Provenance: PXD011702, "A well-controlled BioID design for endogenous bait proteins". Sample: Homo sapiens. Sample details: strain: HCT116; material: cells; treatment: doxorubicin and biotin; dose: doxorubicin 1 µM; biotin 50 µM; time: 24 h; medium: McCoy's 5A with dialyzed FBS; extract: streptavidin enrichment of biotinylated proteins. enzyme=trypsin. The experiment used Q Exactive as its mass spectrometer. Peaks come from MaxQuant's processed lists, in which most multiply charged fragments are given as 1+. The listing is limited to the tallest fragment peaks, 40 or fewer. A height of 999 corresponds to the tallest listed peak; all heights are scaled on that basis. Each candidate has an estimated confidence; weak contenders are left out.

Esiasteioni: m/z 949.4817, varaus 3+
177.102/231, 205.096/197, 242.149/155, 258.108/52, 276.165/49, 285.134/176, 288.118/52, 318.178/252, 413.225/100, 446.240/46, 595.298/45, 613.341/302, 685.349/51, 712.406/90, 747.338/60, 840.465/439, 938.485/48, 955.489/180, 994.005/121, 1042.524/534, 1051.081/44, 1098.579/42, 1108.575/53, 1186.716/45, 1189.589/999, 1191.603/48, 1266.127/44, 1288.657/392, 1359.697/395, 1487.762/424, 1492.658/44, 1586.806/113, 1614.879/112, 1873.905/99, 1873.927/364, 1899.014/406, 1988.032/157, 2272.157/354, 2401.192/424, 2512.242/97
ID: GFLQEGDLISAEVQAVFSDGAVSLHTR - high, 99%
Mods: none
Chemical formula: C125H196N34O42
Cleavages seen: 17 of 26
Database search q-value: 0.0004
Source protein: Exosome complex component RRP4 (EXOSC2, Q13868)
Protein's organism: Homo sapiens
Observed mass: 2845.423 Da
Assigned peaks:
| m/z | ion |
|---|---|
| 177.102 | a2 |
| 205.096 | b2 |
| 242.149 | int(LQ) |
| 258.108 | int(QE) |
| 276.165 | y2 |
| 288.118 | int(SAE) |
| 318.178 | b3 |
| 413.225 | y3 |
| 446.240 | b4 |
| 595.298 | y11(2+) |
| 613.341 | y5 |
| 712.406 | y6 |
| 747.338 | b7 |
| 840.465 | y8 |
| 955.489 | y9 |
| 994.005 | y19(2+) |
| 1042.524 | y10 |
| 1189.589 | y11 |
| 1288.657 | y12 |
| 1586.806 | y15 |
| 1873.927 | y18 |
| 2272.157 | y22 |
| 2401.192 | y23 |
| 2512.242 | y24-NH3 |